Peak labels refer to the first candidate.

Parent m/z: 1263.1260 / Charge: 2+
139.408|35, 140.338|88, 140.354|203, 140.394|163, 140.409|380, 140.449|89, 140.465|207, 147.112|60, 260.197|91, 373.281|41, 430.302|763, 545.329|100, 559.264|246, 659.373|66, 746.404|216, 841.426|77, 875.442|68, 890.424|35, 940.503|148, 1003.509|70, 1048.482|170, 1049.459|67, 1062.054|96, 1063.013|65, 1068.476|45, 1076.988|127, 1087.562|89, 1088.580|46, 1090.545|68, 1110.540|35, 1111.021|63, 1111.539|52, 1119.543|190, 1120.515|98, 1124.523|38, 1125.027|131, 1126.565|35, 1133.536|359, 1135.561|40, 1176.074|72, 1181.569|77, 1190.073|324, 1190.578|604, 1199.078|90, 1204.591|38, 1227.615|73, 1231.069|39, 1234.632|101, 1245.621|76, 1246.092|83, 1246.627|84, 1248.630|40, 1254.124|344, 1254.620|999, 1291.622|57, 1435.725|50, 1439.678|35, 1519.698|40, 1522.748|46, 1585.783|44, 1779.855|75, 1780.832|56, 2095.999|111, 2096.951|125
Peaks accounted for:
147.112: y1
260.197: y2
373.281: y3
430.302: y4
545.329: y5
659.373: y6
746.404: y7
875.442: y8
1003.509: y10
1090.545: y11
1204.591: y12
1291.622: y13
1062.054: y20^2
1126.565: y21^2
559.264: b4
841.426: b7
940.503: b8
1087.562: b9
1234.632: b10
1435.725: b12
1522.748: b13
1779.855: b16
890.424: b16^2
1048.482: b19^2
1076.988: b20^2
1133.536: b21^2
1190.073: b22^2
1068.476: b20-17^2
1124.523: b21-18^2
1125.027: b21-17^2
1181.569: b22-17^2
1254.124: parent-18^2
1254.620: parent-17^2
1190.578: b22^2 13C
ID: C[+71.0371]VERPGKVFFSNSGAESNDGLIK (medium)
Observed mass: 2524.237 Da

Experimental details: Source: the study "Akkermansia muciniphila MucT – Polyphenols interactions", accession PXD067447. Biological source: Akkermansia muciniphila ATCC BAA-835. The sample: strain: MucT (ATCC BAA-835); material: cells; medium: basal medium; treatment: vehicle control; time: 21 h. enzyme=trypsin. Peptides were fragmented with HCD and the spectra were recorded on Orbitrap Exploris 480.